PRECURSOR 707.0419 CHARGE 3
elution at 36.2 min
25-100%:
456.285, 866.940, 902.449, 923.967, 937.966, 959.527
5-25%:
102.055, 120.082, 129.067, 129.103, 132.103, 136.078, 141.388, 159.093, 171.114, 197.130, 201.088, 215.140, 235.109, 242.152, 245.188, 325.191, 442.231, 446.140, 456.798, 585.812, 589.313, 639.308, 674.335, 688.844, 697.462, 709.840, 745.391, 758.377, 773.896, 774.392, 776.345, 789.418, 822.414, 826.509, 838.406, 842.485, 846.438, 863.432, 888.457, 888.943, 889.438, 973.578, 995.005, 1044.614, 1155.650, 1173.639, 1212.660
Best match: ASRPFDAGRDGFVIGEGAAIL (0.99)
PTMs: none; Molecular formula: C94H147N27O29; Monoisotopic mass: 2118.0858 Da; Explained intensity: 39%; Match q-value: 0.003; Neutral mass: 2118.104 Da; Order taken from the database: A1-D6, A7-F12
Assigned peaks:
m/z 102.055: imm E
m/z 120.082: imm F
m/z 132.103: y1
m/z 245.188: y2
m/z 639.308: b12^2
m/z 674.335: b6
m/z 688.844: b13^2
m/z 745.391: b14^2
m/z 773.896: b15^2
m/z 774.392: b15^2 M+1
m/z 838.406: b16^2
m/z 866.940: b17^2
m/z 902.449: b18^2
m/z 937.966: b19^2

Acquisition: This one is from Desulfofundulus sp. TPOSR. The sample: strain: TPOSR (DSM 110707); genome: GCF_011393055.1; material: cells; time: mid-exponential phase. Proteins were cut into peptides with trypsin. Recorded with HCD fragmentation (instrument: Orbitrap Exploris 480).